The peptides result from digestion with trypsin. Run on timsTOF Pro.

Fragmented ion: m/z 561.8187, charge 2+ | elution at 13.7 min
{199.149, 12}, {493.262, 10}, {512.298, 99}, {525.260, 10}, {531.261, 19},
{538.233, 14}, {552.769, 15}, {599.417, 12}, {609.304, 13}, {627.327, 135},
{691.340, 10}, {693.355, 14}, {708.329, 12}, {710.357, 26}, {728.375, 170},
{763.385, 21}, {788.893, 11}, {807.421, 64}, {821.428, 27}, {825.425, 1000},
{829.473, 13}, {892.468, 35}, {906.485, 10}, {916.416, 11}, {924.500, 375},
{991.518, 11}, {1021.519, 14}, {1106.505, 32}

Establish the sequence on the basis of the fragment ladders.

Converting the precursor at m/z 561.8187 (2+) to neutral mass gives 1121.623 Da.

The y ladder begins at 19.018 (water plus a proton) and is read from the C-terminus:
y ion 512.298: +493.280 = a gap (residues unknown)
y ion 627.327: +115.029 = a gap consistent with D
y ion 728.375: +101.048 = T
y ion 825.425: +97.050 = P
y ion 924.500: +99.075 = V
Interval from the last y ion to the full peptide (MH+): 198.13 = a gap consistent with V + V

Together the steps give [198.13]VPT[115.029][493.280], with each open stretch written as its mass.

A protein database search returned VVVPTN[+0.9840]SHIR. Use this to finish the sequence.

198.13: VV, 198.137 by calculation
115.029: N[+0.9840], 115.027 by calculation
493.280: SHIR, 493.276 by calculation
Total: 1121.619 Da calculated, 1121.623 Da from the precursor.

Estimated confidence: confident
Annotated peaks: y4+ at 512.298 | PTN[+0.9840]SH internal at 538.233 | y5+ at 627.327 | y6+ at 728.375 | y7-H2O+ at 807.421 | y7+ at 825.425 | y8-H2O+ at 906.485 | y8+ at 924.500